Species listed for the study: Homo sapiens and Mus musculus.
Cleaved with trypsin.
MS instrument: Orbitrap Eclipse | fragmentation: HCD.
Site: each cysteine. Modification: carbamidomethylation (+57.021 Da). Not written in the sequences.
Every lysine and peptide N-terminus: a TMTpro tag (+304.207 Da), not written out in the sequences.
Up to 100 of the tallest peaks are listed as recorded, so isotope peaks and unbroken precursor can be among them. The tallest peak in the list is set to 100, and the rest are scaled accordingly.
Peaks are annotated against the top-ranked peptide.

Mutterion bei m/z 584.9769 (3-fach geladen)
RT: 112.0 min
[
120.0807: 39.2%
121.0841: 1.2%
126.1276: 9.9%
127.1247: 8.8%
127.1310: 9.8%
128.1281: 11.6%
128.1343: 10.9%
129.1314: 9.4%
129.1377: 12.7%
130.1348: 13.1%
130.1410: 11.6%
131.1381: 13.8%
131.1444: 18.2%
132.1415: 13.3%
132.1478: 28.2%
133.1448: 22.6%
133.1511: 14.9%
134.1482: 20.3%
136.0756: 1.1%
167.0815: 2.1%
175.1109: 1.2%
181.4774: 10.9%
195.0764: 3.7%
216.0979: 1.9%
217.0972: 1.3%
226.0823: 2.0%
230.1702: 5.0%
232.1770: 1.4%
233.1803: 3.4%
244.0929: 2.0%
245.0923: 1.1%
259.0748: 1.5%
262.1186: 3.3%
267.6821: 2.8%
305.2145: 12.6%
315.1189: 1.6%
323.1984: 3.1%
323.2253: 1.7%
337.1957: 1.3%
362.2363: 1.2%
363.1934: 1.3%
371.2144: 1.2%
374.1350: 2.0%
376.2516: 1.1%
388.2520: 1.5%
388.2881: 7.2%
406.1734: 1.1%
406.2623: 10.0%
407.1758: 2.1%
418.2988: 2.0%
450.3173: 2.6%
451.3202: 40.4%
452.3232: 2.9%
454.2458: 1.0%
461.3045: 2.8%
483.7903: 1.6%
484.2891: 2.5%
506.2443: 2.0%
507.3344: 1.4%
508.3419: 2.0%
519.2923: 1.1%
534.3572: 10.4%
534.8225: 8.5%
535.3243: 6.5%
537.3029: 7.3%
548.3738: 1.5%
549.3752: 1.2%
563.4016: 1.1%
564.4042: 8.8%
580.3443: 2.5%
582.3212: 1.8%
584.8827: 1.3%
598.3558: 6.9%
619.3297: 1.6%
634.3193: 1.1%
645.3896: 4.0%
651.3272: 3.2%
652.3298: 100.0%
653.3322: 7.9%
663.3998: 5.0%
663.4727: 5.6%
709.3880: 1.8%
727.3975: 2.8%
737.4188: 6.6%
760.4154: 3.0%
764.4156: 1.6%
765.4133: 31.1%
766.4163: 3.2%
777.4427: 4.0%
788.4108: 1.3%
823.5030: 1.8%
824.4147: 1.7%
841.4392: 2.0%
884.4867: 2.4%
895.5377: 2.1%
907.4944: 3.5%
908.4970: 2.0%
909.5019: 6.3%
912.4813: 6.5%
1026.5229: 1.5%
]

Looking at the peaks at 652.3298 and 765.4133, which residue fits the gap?
The gap is 113.0835, which matches leucine or isoleucine (L/I), residue mass 113.0841.

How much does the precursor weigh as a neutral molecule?
The calculation (m/z − 1.00728) × 3 returns 1751.909 Da.

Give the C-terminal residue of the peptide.
K = lysine.

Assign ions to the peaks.
120.08: F immonium | 121.08: F immonium M+1 | 126.13: tag reporter | 127.12: tag reporter | 127.13: tag reporter | 128.13: tag reporter | 128.13: tag reporter | 129.13: tag reporter | 129.14: tag reporter | 130.13: tag reporter | 130.14: tag reporter | 131.14: tag reporter | 131.14: tag reporter | 132.14: tag reporter | 132.15: tag reporter | 133.14: tag reporter | 133.15: tag reporter | 134.15: tag reporter | 216.10: NE-CO internal | 226.08: NE-H2O internal | 244.09: NE internal | 262.12: FN internal | 305.21: whole tag | 406.26: b1 | 451.32: y1 | 452.32: y1 M+1 | 519.29: b2-H2O | 534.36: y2-CH4SO | 537.30: b2 | 580.34: y2-H2O | 598.36: y2 | 634.32: b3-H2O | 652.33: b3 | 653.33: b3 M+1 | 663.40: y3-CH4SO | 709.39: y3-H2O | 727.40: y3 | 737.42: a4 | 765.41: b4 | 766.42: b4 M+1 | 777.44: y4-CH4SO | 824.41: y4-NH3 | 841.44: y4 | 884.49: a5 | 912.48: b5 | 1026.52: b6

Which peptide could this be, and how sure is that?
TMDIFNEM(+15.99)K, near certain, 99%